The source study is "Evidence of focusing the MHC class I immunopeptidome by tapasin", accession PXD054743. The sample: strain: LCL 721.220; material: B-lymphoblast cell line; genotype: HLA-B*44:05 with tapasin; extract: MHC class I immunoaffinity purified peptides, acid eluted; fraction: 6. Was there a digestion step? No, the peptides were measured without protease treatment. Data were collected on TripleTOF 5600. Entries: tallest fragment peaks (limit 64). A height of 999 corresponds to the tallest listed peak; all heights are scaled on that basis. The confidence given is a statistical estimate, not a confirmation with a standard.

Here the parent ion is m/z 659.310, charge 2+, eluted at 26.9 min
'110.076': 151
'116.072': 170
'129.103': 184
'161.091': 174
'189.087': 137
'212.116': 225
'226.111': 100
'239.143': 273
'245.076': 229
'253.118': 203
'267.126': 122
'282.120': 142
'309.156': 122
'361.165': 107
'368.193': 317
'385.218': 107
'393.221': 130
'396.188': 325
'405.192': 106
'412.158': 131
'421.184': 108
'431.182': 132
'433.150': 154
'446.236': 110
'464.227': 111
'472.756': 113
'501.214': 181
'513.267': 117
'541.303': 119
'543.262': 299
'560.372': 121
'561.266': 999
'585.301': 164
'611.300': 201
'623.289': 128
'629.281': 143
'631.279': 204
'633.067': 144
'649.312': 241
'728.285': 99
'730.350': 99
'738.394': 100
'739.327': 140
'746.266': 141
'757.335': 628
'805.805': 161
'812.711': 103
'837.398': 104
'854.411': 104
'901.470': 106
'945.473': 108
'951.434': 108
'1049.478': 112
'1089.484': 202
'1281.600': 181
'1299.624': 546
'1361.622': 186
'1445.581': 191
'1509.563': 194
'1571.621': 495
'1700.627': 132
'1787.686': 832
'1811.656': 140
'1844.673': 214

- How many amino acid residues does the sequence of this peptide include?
  It has 11 residues.

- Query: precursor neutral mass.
  (m/z − 1.00728) × 2 = 1316.605 Da.

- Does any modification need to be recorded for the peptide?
  Negative.

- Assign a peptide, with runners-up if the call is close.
  DEQKQQPPNSF, confident

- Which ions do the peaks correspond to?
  [(561.266, "y(5)"), (757.335, "b(6)"), (396.188, "int(PPNS)"), (543.262, "y(5)-H2O"), (245.076, "b(2)"), (253.118, "y(2)"), (629.281, "b(5)"), (739.327, "b(6)-H2O"), (309.156, "int(PPN)"), (951.434, "b(8)"), (945.473, "y(8)"), (385.218, "int(QKQ)"), (854.411, "b(7)")]

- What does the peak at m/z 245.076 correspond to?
  m/z 245.076 = b(2); the first 2 residues (DE), charge 1+.

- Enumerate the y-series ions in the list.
  y2, y5 and y8.

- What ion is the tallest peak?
  That peak, m/z 561.266, is y(5): the last 5 residues (PPNSF), charge 1+.